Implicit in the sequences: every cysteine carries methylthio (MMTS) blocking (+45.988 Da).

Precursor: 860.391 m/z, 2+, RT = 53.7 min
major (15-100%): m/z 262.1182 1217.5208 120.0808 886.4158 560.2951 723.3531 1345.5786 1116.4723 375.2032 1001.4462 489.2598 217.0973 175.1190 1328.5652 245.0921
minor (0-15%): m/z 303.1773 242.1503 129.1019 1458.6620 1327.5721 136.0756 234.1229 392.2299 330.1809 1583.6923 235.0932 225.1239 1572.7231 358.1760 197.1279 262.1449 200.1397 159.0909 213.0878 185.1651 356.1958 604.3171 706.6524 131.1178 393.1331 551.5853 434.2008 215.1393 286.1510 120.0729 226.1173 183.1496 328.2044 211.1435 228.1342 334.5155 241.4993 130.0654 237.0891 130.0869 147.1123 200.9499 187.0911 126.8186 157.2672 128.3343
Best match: FNLQTDDYYAWQR - 0.99
Formula: C79H106N20O24
Intensity explained: 75%
Cleavages seen: 11 of 12
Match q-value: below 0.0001
Precursor neutral mass: 1718.767 Da
Order taken from the database: F1-N2
Identified fragments:
175.12 y1
303.18 y2
489.26 y3
560.30 y4
723.35 y5
886.42 y6
1001.45 y7
1116.47 y8
1217.52 y9
1345.58 y10
1458.66 y11
262.12 b2
375.20 b3
286.15 y2-NH3
1327.57 y10-H2O
1328.57 y10-NH3
245.09 b2-NH3
358.18 b3-NH3
234.12 a2
200.14 int. NL-CO
228.13 int. NL
242.15 int. LQ
120.08 immonium F
136.08 immonium Y
159.09 immonium W

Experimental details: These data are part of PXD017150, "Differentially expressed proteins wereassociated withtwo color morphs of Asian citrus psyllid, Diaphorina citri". Sample species: Diaphorina citri. Protease: trypsin. Data were collected on Q Exactive.